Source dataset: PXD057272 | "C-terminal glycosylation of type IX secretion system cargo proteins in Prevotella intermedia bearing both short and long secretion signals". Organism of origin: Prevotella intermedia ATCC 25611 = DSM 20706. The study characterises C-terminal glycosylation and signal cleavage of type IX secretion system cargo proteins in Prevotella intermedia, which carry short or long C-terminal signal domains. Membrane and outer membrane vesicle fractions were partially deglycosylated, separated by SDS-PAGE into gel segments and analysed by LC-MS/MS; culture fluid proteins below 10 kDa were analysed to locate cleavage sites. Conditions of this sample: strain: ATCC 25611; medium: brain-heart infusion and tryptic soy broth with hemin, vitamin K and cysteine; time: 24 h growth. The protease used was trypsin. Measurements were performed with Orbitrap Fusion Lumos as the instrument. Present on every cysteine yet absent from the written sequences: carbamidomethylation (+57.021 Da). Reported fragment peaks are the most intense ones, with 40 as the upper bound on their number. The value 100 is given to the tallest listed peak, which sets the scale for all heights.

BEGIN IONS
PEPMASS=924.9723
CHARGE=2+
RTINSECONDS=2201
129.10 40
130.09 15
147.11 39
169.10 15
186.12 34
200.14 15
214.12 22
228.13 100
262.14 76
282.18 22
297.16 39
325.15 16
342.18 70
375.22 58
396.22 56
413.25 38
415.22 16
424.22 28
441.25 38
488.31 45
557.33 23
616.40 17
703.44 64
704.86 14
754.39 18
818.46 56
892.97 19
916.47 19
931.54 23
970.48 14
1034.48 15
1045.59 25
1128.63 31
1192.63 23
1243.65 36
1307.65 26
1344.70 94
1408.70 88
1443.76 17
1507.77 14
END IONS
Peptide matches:
1) GGLNVTDM(+15.99)NLDSKLLDK	very high, 99%
Monoisotopic mass: 1847.9299 Da
Error: +0.1 ppm
Explained intensity: 86%
Cleavages seen: 14 of 16
Source protein: Uncharacterized protein (CTM62_04450, A0A2D3M3Q3)
Taxon: Prevotella intermedia
Observed mass: 1847.930 Da
What each peak is:
129.10	y1-H2O
130.09	y1-NH3
147.11	y1
186.12	internal NV-CO
200.14	a3
214.12	internal NV
228.13	b3
262.14	y2
325.15	b4-NH3
342.18	b4
375.22	y3
413.25	a5
424.22	b5-NH3
441.25	b5
488.31	y4
616.40	y5
703.44	y6
704.86	y12++
754.39	y13++
818.46	y7
892.97	precursor-CH4SO++
916.47	precursor-NH3++
931.54	y8
1045.59	y9
1128.63	y10-CH4SO
1192.63	y10
1243.65	y11-CH4SO
1307.65	y11
1344.70	y12-CH4SO
1408.70	y12
1443.76	y13-CH4SO
1507.77	y13